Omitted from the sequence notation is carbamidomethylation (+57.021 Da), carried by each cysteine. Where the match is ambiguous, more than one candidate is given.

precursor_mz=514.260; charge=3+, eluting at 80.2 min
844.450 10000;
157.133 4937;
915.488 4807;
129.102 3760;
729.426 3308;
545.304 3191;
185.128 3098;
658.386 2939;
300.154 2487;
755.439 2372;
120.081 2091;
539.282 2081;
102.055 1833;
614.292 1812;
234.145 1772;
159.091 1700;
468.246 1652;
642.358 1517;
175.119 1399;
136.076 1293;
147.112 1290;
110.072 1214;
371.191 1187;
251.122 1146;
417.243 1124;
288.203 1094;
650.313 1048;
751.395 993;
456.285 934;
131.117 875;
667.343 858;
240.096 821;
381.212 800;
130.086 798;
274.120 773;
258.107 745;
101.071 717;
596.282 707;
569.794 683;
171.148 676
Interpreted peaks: 101.07 = immonium Q | 102.06 = a1 | 120.08 = immonium F | 129.10 = y1-H2O | 130.09 = y1-NH3 | 147.11 = y1 | 159.09 = immonium W | 234.15 = y2 | 371.19 = internal IEQ | 381.21 = y3 | 468.25 = y4 | 539.28 = y5 | 614.29 = b5-H2O | 650.31 = y6-NH3 | 667.34 = y6
Proposed sequence: ESWKTIEQASFSK, 0.99
Modified residues: none
Intensity explained: 31%
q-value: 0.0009
Protein: UbiE1 (Tmt1a, Q1XG79)
Protein positions: 207-219
Species: Mus musculus

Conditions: The specimen is from Mus musculus. Protein cleavage by trypsin.